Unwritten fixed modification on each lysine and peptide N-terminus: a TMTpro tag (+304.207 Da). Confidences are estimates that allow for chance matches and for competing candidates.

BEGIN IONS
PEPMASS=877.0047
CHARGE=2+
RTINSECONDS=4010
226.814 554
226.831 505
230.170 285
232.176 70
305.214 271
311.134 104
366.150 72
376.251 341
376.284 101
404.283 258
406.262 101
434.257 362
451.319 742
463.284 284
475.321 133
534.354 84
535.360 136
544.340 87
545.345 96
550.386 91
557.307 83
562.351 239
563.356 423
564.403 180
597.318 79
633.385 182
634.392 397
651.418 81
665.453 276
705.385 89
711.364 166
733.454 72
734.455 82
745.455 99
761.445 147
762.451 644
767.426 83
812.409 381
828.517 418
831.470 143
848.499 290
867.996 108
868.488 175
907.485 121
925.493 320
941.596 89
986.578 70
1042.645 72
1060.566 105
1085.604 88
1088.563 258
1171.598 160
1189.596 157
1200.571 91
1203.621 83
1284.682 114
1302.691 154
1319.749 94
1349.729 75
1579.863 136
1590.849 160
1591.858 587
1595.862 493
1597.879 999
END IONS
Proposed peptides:
* EYNTIYTIK, 0.99
PTMs: only the fixed ones
Formula: C69[13C]14H131N13[15N]4O23
Precursor error: -0.4 ppm
Bonds covered: 8 of 8
Order not shown by the fragments: none
Peak labels:
451.319,y1
564.403,y2
665.453,y3
828.517,y4
941.596,y5
1042.645,y6
1319.749,y8
434.257,b1
597.318,b2
711.364,b3
812.409,b4
925.493,b5
1088.563,b6
1189.596,b7
1302.691,b8
907.485,b5-H2O
1171.598,b7-H2O
1284.682,b8-H2O
406.262,a1
1060.566,a6
867.996,p-H2O^2
868.488,p-NH3^2
305.214,intact tag

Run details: Digestion: trypsin. The measurements were made on Orbitrap Fusion Lumos.